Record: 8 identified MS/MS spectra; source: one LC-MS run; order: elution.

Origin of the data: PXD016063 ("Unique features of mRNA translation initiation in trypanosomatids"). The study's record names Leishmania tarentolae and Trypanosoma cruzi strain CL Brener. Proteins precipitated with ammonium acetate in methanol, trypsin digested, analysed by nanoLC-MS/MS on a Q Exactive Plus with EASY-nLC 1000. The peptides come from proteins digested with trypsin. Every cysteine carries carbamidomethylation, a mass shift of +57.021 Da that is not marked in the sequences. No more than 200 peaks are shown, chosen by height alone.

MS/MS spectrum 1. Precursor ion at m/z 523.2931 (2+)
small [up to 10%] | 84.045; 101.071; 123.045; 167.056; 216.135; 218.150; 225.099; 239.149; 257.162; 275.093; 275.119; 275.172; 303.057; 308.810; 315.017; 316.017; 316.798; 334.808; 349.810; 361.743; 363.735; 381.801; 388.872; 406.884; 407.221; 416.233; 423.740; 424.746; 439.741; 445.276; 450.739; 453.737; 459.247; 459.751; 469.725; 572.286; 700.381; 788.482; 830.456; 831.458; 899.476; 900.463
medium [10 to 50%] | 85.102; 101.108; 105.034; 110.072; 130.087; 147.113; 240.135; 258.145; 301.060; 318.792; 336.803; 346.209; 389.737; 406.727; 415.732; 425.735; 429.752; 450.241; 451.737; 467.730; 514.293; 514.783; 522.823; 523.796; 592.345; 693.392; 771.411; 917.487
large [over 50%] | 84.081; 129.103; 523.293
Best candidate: KSHTFVAQK, almost certain, 99%
PTMs: none
Calculated mass: 1044.5716 Da
Mass error: +0.0 ppm
Assignments: 147.113 = y1; 275.172 = y2; 346.209 = y3; 445.276 = y4; 592.345 = y5; 693.392 = y6; 830.456 = y7; 415.732 = y7^2; 917.487 = y8; 459.247 = y8^2; 216.135 = b2; 700.381 = b6; 771.411 = b7; 899.476 = b8; 450.241 = b8^2; 129.103 = y1-H2O; 130.087 = y1-NH3; 257.162 = y2-H2O; 258.145 = y2-NH3; 406.727 = y7-H2O^2; 407.221 = y7-NH3^2; 900.463 = y8-NH3; 101.108 = a1; 514.293 = prec-H2O^2; 514.783 = prec-NH3^2; 523.293 = prec^2; 84.045 = immonium Q-NH3; 84.081 = immonium K-NH3; 101.071 = immonium Q; 110.072 = immonium H; 416.233 = y7^2 iso1; 450.739 = b8^2 iso1; 459.751 = y8^2 iso1; 523.796 = prec^2 iso1; 831.458 = y7 iso1

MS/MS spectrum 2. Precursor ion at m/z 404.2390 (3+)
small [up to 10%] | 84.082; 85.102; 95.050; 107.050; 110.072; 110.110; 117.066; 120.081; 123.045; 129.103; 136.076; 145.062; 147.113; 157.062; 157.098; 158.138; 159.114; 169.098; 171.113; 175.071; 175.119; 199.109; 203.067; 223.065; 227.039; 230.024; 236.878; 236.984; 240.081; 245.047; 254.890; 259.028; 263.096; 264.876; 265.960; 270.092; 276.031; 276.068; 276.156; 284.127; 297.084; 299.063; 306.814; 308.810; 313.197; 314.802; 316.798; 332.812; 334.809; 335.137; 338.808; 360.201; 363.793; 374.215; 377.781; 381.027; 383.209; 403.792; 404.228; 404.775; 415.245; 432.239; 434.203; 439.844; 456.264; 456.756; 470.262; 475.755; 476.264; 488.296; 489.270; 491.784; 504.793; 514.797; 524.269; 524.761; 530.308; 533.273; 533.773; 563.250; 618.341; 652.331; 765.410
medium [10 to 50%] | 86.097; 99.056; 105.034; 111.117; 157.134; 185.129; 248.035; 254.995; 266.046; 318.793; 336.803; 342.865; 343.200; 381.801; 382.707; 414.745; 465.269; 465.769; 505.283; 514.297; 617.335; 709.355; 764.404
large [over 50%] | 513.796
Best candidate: ALPTQRGIAQR, highly likely, 90%
PTMs: none
Calculated mass: 1209.6942 Da
Mass error: +0.8 ppm
Assignments: 175.119 = y1; 374.215 = y3; 414.745 = y7^2; 465.269 = y8^2; 513.796 = y9^2; 342.865 = y9^3; 185.129 = b2; 456.264 = y8-H2O^2; 456.756 = y8-NH3^2; 504.793 = y9-H2O^2; 505.283 = y9-NH3^2; 157.134 = a2; 86.097 = immonium L/I; 158.138 = a2 iso1; 343.200 = y9^3 iso1; 415.245 = y7^2 iso1; 465.769 = y8^2 iso1; 514.297 = y9^2 iso1; 514.797 = y9^2 iso2
Further peaks fit a co-eluting peptide: GSDSVFEKNAR/3 at m/z 403.87, with 145.062 = b2; 360.201 = y3; 488.296 = y4; 617.335 = y5; 764.404 = y6

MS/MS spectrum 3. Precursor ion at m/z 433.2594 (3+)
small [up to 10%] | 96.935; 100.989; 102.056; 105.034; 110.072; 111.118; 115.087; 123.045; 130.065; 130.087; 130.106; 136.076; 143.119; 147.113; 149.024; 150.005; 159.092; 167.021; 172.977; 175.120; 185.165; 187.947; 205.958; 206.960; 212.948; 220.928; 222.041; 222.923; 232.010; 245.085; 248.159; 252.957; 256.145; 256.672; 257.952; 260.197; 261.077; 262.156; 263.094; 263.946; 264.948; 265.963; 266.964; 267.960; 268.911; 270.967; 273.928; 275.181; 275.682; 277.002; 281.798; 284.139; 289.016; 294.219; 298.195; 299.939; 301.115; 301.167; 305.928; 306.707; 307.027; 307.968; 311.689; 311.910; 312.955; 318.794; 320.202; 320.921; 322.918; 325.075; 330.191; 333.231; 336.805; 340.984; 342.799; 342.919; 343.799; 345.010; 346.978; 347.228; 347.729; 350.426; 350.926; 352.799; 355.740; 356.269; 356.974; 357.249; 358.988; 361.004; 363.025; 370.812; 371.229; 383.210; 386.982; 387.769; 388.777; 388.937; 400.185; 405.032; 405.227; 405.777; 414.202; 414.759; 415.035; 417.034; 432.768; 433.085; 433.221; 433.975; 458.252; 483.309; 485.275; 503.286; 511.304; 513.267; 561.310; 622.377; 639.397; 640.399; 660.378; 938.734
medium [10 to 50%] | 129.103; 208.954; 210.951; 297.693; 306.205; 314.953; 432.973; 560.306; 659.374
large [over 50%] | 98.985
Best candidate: KKPWVVGNEIK, almost certain, 99%
PTMs: none
Calculated mass: 1296.7554 Da
Mass error: +0.7 ppm
Assignments: 147.113 = y1; 260.197 = y2; 503.286 = y4; 560.306 = y5; 659.374 = y6; 330.191 = y6^2; 129.103 = b2^2; 639.397 = b5; 320.202 = b5^2; 130.087 = y1-NH3; 371.229 = y3-H2O; 485.275 = y4-H2O; 262.156 = b4-NH3^2; 622.377 = b5-NH3; 311.689 = b5-NH3^2; 102.056 = immonium E; 159.092 = immonium W; 561.310 = y5 iso1; 640.399 = b5 iso1; 660.378 = y6 iso1

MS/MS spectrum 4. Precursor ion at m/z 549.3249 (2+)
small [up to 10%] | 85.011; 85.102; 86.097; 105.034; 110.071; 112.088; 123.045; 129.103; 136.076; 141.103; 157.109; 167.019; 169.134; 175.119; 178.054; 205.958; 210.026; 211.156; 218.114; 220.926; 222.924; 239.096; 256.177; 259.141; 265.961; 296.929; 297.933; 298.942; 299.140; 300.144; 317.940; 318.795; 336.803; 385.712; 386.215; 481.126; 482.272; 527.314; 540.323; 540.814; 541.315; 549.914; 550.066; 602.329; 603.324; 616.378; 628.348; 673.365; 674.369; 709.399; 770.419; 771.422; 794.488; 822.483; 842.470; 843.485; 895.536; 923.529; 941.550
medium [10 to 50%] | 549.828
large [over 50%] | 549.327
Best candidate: RVPELGGITR, almost certain, 99%
PTMs: none
Calculated mass: 1096.6353 Da
Mass error: -0.0 ppm
Assignments: 175.119 = y1; 616.378 = y6; 842.470 = y8; 941.550 = y9; 256.177 = b2; 482.272 = b4; 709.399 = b7; 822.483 = b8; 923.529 = b9; 157.109 = y1-H2O; 259.141 = y2-NH3; 794.488 = a8; 895.536 = a9; 540.323 = prec-H2O^2; 540.814 = prec-NH3^2; 549.327 = prec^2; 86.097 = immonium L/I; 112.088 = immonium R-NH3; 541.315 = prec-NH3^2 iso1; 549.828 = prec^2 iso1

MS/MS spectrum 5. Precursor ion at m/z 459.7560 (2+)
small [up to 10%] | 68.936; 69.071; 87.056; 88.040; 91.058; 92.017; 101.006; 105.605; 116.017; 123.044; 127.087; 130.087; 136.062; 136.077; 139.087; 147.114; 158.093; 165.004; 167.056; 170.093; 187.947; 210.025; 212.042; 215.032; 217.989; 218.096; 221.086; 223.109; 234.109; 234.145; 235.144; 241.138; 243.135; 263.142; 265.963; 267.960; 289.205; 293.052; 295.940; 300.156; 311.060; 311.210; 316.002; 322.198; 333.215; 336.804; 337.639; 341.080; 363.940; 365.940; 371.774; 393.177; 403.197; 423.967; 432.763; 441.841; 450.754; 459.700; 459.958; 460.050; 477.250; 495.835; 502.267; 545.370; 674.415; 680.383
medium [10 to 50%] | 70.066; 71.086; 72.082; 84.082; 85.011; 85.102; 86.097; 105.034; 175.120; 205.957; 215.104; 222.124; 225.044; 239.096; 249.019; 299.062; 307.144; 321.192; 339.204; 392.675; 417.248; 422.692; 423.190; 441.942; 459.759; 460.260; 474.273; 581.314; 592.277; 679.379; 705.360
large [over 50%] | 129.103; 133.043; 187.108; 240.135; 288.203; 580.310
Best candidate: (pyro)-QKVYELR, almost certain, 98%
PTMs: cyclisation to pyroglutamate on the N-terminus
Calculated mass: 917.4971 Da
Mass error: +0.4 ppm
Assignments: 175.120 = y1; 288.203 = y2; 417.248 = y3; 580.310 = y4; 679.379 = y5; 240.135 = b2; 339.204 = b3; 502.267 = b4; 158.093 = y1-NH3; 222.124 = b2-H2O; 223.109 = b2-NH3; 321.192 = b3-H2O; 311.210 = a3; 474.273 = a4; 450.754 = prec-H2O^2; 459.759 = prec^2; 72.082 = immonium V; 84.082 = immonium K-NH3; 86.097 = immonium L/I; 136.077 = immonium Y; 241.138 = b2 iso1; 289.205 = y2 iso1; 322.198 = b3-H2O iso1; 460.260 = prec^2 iso1; 581.314 = y4 iso1; 680.383 = y5 iso1

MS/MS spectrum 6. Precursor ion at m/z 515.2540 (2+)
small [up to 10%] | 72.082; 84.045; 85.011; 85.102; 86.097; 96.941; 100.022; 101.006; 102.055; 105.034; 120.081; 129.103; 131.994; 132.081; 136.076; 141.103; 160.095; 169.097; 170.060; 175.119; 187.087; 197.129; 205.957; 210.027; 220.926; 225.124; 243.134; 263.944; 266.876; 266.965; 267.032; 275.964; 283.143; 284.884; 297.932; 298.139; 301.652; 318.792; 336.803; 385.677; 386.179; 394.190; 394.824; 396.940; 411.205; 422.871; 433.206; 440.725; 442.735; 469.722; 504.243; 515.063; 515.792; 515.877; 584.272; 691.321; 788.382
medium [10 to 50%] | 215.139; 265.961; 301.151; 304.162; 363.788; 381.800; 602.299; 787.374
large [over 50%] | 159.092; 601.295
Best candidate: ELWPAEER, almost certain, 99%
PTMs: none
Calculated mass: 1028.4927 Da
Mass error: +0.7 ppm
Assignments: 175.119 = y1; 304.162 = y2; 433.206 = y3; 504.243 = y4; 601.295 = y5; 301.151 = y5^2; 787.374 = y6; 394.190 = y6^2; 243.134 = b2; 584.272 = y5-NH3; 385.677 = y6-NH3^2; 225.124 = b2-H2O; 411.205 = b3-H2O; 102.055 = a1; 215.139 = a2; 141.103 = PA-CO internal; 169.097 = PA internal; 298.139 = PAE internal; 84.045 = immonium E-H2O; 86.097 = immonium L/I; 159.092 = immonium W; 160.095 = immonium W iso1; 301.652 = y5^2 iso1; 386.179 = y6-NH3^2 iso1; 602.299 = y5 iso1; 788.382 = y6 iso1

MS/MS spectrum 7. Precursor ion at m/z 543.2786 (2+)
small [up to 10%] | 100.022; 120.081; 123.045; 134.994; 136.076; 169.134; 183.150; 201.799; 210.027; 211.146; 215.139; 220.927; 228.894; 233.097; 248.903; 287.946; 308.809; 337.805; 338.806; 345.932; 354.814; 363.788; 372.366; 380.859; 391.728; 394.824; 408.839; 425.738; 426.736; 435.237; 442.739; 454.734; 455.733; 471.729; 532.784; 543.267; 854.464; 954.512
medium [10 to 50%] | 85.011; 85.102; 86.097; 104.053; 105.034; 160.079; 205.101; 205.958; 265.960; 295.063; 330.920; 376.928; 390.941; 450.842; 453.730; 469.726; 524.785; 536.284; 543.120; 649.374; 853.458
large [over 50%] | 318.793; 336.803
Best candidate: MTGFLTPYR, almost certain, 99%
PTMs: none
Calculated mass: 1084.5376 Da
Mass error: +4.7 ppm
Assignments: 435.237 = y3; 536.284 = y4; 649.374 = y5; 853.458 = y7; 954.512 = y8; 233.097 = b2; 205.101 = a2; 86.097 = immonium L/I; 104.053 = immonium M; 120.081 = immonium F; 136.076 = immonium Y; 854.464 = y7 iso1

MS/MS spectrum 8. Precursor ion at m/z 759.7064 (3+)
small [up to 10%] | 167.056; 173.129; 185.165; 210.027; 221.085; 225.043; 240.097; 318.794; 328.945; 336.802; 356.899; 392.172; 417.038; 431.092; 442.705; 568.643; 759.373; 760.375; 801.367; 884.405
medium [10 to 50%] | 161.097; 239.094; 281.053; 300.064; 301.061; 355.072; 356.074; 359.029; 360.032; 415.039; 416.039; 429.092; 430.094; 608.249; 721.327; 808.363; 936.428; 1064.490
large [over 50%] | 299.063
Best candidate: VLPTTSEDAVTVQQSLTDCGR, highly likely, 90%
PTMs: only the fixed ones
Calculated mass: 2276.0954 Da
Mass error: +0.8 ppm
Assignments: 392.172 = y3; 608.249 = y5; 721.327 = y6; 808.363 = y7; 936.428 = y8; 1064.490 = y9; 185.165 = a2